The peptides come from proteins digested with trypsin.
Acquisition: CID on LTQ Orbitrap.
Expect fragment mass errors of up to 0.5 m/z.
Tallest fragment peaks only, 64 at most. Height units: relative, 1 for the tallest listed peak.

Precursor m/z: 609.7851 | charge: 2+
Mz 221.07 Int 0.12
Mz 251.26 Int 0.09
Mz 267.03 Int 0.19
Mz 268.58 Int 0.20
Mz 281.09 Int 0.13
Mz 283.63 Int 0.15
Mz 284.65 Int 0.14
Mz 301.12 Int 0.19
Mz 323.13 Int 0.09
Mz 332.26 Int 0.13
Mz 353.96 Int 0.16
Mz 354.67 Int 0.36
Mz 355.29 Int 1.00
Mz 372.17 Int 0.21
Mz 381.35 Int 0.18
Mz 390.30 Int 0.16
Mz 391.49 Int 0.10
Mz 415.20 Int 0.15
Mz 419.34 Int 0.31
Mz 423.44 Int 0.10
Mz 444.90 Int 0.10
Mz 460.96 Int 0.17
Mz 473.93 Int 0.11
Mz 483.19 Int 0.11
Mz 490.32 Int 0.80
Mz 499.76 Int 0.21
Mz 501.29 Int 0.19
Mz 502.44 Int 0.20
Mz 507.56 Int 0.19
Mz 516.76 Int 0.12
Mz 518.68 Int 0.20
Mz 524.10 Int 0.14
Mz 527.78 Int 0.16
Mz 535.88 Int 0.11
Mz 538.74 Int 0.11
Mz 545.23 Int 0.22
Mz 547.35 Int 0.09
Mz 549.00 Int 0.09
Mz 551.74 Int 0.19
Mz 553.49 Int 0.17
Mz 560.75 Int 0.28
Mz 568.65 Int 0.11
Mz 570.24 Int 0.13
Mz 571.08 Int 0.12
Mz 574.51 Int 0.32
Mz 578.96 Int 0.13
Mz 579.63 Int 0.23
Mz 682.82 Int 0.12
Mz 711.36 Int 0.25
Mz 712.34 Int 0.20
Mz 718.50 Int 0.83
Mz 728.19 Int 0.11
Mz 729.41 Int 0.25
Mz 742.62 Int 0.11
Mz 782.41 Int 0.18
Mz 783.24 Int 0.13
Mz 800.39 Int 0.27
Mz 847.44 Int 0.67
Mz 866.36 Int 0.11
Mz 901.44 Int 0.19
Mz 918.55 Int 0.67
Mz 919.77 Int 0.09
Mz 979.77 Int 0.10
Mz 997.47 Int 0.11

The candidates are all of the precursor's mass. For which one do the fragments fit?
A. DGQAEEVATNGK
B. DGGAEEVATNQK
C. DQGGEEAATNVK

(A)

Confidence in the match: 99%
Peak labels: 301.12 = b3; 372.17 = b4; 419.34 = y4; 483.19 = b5-H2O; 490.32 = y5; 501.29 = b5; 711.36 = b7-H2O; 718.50 = y7; 729.41 = b7; 782.41 = b8-H2O; 800.39 = b8; 847.44 = y8; 901.44 = b9; 918.55 = y9; 997.47 = b10-H2O